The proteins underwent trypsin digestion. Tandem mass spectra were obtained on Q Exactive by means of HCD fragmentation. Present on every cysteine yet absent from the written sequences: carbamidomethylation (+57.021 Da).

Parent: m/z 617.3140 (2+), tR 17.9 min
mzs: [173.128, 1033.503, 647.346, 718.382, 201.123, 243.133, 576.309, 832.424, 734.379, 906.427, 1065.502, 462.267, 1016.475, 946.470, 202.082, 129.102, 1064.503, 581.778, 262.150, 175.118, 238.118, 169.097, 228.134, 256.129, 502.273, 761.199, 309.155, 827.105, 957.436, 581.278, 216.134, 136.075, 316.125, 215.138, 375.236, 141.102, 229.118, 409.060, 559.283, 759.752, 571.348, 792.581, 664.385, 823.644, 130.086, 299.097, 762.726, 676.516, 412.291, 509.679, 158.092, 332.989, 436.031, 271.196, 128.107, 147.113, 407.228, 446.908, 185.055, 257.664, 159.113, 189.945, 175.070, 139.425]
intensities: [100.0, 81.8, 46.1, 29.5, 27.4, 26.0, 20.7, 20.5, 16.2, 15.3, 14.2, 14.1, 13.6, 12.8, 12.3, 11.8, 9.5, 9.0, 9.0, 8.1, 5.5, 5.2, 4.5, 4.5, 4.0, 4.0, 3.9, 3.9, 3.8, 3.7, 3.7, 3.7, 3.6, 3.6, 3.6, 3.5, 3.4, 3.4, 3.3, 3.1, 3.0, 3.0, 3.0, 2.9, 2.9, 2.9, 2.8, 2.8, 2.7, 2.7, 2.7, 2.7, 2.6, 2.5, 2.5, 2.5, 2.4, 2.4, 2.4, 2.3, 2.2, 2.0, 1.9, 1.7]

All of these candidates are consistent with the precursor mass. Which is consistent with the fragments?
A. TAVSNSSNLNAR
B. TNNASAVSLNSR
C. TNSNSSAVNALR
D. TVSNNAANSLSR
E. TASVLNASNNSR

Pick D, TVSNNAANSLSR. Matched b and y ions: 1 for A, 3 for B, 1 for C, 11 for D and 2 for E.

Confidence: 99%
Fragment matches: a2 = 173.128 | y10 = 1033.503 | y6 = 647.346 | y7 = 718.382 | b2 = 201.123 | y5 = 576.309 | y8 = 832.424 | y4 = 462.267 | y10-NH3 = 1016.475 | y9 = 946.470 | internal SN = 202.082 | y2 = 262.150 | y1 = 175.118 | internal SNN = 316.125 | y3 = 375.236 | y5-NH3 = 559.283 | y1-NH3 = 158.092